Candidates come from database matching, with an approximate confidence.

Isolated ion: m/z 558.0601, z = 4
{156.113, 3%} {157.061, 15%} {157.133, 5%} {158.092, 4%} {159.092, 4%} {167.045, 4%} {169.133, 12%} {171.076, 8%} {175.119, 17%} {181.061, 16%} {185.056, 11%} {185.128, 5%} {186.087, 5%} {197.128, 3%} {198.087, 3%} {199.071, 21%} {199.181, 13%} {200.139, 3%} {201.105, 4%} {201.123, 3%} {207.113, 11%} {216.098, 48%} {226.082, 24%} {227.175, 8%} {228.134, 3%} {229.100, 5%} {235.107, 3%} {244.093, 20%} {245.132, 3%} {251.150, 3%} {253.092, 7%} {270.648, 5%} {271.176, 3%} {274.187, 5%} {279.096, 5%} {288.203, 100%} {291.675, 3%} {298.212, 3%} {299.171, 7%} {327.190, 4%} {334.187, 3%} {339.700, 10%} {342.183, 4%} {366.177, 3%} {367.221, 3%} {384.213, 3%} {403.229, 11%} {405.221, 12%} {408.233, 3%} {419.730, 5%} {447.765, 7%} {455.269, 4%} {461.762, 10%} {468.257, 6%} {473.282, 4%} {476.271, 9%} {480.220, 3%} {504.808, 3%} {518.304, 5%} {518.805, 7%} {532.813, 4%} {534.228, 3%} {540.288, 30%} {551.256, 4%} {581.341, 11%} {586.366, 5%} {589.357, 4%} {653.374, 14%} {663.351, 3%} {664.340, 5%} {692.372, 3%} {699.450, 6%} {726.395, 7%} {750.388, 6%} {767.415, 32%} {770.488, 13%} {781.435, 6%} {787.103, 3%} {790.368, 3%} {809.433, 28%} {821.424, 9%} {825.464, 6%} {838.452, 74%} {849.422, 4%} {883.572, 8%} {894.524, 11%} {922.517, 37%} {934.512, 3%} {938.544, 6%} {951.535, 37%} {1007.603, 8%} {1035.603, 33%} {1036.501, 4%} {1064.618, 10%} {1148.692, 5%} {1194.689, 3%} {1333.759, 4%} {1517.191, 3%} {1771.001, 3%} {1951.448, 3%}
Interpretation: NEPVDRLPMLLIANLHDIR 99%
Chemical formula: C98H165N29O28S | Theoretical neutral mass: 2228.2100 Da | Precursor mass error: +0.6 ppm | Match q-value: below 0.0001 | Protein: Low density lipoprotein receptor-related protein 1Ab (LOC127376798, A0A8C4EJQ8) | Position in protein: 200-218 | Protein's organism: Dicentrarchus labrax | Measured neutral mass: 2228.211 Da
Ion assignments: 157.133 (int. IA-CO) | 158.092 (y1-NH3) | 169.133 (int. PV-CO) | 175.119 (y1) | 185.128 (int. IA) | 186.087 (int. AN) | 197.128 (int. PV) | 199.181 (int. LL-CO) | 200.139 (int. NL-CO) | 201.105 (int. PM-CO) | 216.098 (a2) | 226.082 (b2-H2O) | 227.175 (int. LL) | 228.134 (int. NL) | 229.100 (int. PM) | 244.093 (b2) | 245.132 (int. ML) | 251.150 (int. LH) | 253.092 (int. HD) | 270.648 (y4++) | 271.176 (y2-NH3) | 288.203 (y2) | 298.212 (int. LIA) | 299.171 (int. IAN) | 327.190 (y5++) | 342.183 (int. LPM) | 366.177 (int. LHD) | 384.213 (y6++) | 403.229 (y3) | 419.730 (y7++) | 455.269 (int. LPML) | 468.257 (int. PVDR) | 476.271 (y8++) | 480.220 (int. NLHD) | 532.813 (y9++) | 540.288 (y4) | 581.341 (int. PVDRL) | 589.357 (y10++) | 653.374 (y5) | 750.388 (y6-NH3) | 767.415 (y6) | 821.424 (y7-NH3) | 838.452 (y7) | 934.512 (y8-NH3) | 951.535 (y8) | 1064.618 (y9)

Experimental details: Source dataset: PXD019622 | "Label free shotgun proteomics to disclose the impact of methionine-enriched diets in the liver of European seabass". Sampled organism(s): Dicentrarchus labrax. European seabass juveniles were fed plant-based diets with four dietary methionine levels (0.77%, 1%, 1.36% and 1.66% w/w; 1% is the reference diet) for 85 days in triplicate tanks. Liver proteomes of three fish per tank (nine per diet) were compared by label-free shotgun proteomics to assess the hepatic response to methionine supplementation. Liver protein extracted in urea/thiourea/CHAPS, 2-D cleanup, SP3 preparation, Trypsin/LysC digestion; nanoLC on 50 cm C18 EASY-Spray column coupled to Q Exactive, positive DDA top-10 HCD; TOP3 precursor-intensity label-free quantification. Digested with trypsin. What were the spectra measured on? Q Exactive.